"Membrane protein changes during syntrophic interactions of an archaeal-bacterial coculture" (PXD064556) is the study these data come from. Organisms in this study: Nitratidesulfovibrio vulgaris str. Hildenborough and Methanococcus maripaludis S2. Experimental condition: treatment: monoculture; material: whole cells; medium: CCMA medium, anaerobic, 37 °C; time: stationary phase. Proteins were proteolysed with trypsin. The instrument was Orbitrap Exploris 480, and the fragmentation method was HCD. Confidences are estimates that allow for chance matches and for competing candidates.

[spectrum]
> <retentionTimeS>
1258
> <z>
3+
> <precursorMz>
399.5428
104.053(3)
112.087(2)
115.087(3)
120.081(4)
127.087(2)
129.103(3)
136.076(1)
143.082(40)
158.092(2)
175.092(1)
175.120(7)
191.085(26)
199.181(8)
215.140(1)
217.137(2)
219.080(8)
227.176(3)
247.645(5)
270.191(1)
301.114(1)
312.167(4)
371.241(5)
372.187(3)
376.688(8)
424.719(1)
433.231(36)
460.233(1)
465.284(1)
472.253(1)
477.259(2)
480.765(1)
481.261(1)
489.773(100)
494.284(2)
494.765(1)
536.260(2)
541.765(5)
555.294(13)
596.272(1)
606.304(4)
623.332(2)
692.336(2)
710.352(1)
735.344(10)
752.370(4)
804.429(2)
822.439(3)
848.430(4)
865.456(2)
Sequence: SMLLEEYRR (99%)
Elemental formula: C51H85N15O16S
Calculated mass: 1195.6019 Da
Precursor mass error: +3.9 ppm
Intensity explained: 75%
Cleavages seen: 7 of 8
From protein: Conserved archaeal protein (MMP0141, Q6M0X7)
Taxon: Methanococcus maripaludis
Labelled peaks:
175.12,y1
494.28,y3
247.65,y3²⁺
623.33,y4
312.17,y4²⁺
752.37,y5
376.69,y5²⁺
865.46,y6
433.23,y6²⁺
489.77,y7²⁺
555.29,y8²⁺
219.08,b2
158.09,y1-NH3
477.26,y3-NH3
606.30,y4-NH3
735.34,y5-NH3
848.43,y6-NH3
424.72,y6-NH3²⁺
480.77,y7-H2O²⁺
481.26,y7-NH3²⁺
191.09,a2
199.18,internal LL-CO
227.18,internal LL
104.05,imm M
112.09,imm R-NH3
136.08,imm Y